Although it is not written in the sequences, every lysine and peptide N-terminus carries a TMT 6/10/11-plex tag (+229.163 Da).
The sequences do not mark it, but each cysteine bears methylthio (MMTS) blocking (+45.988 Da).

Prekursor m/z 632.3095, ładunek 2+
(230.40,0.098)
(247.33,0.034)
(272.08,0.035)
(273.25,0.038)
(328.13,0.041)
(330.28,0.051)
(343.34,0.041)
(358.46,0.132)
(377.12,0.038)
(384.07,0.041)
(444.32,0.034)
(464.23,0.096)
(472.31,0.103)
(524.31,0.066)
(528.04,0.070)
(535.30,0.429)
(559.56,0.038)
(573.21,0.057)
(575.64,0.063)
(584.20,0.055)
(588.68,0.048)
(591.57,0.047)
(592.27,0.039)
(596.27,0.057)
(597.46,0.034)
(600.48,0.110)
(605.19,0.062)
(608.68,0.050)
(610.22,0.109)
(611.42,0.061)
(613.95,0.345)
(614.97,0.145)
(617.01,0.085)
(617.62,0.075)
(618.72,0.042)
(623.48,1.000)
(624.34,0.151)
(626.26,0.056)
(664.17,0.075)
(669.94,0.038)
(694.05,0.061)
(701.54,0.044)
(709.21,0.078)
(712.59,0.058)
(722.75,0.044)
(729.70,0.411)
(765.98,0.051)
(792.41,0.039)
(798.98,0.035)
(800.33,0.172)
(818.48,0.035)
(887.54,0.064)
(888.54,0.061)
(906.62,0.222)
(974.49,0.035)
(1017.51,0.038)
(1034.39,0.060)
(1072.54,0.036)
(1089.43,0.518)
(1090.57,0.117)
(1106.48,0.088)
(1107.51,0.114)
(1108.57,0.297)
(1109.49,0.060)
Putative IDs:
- QNQEASSDR [99%]
Formula: C46[13C]4H83N16[15N]O21
Theoretical neutral mass: 1262.6054 Da
Error: -0.8 ppm
Bonds covered: 8 of 8
Measured neutral mass: 1262.604 Da
Order not fixed by the main ion series: none
Fragment ions: 377.12 y3 +SDR, 464.23 y4 +S, 535.30 y5 +A, 792.41 y7 +QE, 906.62 y8 +N, 358.46 b1 +Q, 472.31 b2 +N, 600.48 b3 +Q, 729.70 b4 +E, 800.33 b5 +A, 887.54 b6 +S, 974.49 b7 +S, 1089.43 b8 +D, 272.08 y2-H2O, 273.25 y2-NH3, 1072.54 b8-NH3, 330.28 a1, 444.32 a2, 623.48 precursor-H2O(2+), 1090.57 b8 isotope

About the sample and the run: Species sampled: Homo sapiens. Decellularised scaffolds were homogenised, lysed in SDS/TEAB, reduced, alkylated (MMTS) and trypsin-digested by FASP, then TMT-labelled and analysed by LC-MS/MS on an Orbitrap Fusion. The sample: material: decellularised tumour scaffold; clinical group: myxoid liposarcoma. Digested with trypsin. Note that the data were acquired on Orbitrap Fusion with CID fragmentation. Expect fragment mass errors of up to 0.5 m/z.